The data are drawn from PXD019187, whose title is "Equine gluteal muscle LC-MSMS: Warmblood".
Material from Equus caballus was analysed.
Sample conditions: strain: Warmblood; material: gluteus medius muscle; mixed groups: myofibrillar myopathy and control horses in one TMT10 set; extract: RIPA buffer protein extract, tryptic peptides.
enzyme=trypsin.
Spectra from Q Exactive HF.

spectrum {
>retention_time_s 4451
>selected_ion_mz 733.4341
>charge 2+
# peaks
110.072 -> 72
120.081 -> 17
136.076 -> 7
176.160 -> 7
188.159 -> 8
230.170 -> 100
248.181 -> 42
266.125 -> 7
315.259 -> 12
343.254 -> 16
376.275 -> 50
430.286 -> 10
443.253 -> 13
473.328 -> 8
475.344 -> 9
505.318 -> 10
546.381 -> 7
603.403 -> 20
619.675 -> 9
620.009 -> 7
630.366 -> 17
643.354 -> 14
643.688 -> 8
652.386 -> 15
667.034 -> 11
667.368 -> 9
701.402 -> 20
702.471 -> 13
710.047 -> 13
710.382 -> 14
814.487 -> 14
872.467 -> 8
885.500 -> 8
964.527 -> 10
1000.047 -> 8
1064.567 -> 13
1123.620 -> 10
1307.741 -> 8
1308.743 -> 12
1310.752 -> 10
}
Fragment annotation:
- y1, 376.275
- y2, 505.318
- y3, 652.386
- y8, 1123.620
- b1, 343.254
- b2, 430.286
- b4, 630.366
- b5, 701.402
- b6, 814.487
- a1, 315.259
- a3, 473.328
- immonium F, 120.081
- intact tag, 230.170
Potential peptides:
* (+229.16)-LSAEAIFEK(+229.16) (0.99)
Mods: a TMT 6/10/11-plex tag on the N-terminus and a TMT 6/10/11-plex tag on K9; Theoretical neutral mass: 1464.8594 Da; Intensity explained: 45%; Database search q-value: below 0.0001; Protein: Prune exopolyphosphatase 1 (PRUNE1, F7D785); Organism: Equus caballus; Precursor neutral mass: 1464.854 Da; Residues the ladder does not order: A3-E4